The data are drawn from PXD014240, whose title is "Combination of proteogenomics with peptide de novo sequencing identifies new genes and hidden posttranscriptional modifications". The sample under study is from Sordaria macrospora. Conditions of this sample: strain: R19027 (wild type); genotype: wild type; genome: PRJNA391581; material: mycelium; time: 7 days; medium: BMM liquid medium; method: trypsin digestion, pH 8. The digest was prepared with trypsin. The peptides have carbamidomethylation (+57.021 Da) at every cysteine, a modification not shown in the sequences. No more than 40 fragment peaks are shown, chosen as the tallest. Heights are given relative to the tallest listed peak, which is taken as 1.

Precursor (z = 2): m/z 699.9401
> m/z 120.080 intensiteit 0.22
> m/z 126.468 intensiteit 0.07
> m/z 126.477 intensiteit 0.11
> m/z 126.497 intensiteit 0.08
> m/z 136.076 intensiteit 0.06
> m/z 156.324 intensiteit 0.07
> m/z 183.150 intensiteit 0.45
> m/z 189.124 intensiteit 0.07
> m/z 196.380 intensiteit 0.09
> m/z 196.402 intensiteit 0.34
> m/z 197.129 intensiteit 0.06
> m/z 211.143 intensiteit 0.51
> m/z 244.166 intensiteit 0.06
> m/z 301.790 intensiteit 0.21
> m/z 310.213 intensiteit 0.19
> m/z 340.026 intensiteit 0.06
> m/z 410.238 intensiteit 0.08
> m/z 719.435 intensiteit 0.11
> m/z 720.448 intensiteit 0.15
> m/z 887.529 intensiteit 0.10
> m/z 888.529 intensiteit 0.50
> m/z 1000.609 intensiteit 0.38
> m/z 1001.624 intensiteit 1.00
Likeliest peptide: IPVPNVVPALPLVA
Confidence: 0.90
PTMs: none
Theoretical neutral mass: 1397.8646 Da
Precursor error: +0.7 ppm
Explained intensity: 38%
Bonds covered: 6 of 13
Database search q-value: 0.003
Assignments:
183.150: a2
189.124: y2
211.143: b2
310.213: b3
410.238: internal VPNV
719.435: b7
887.529: b9
1000.609: b10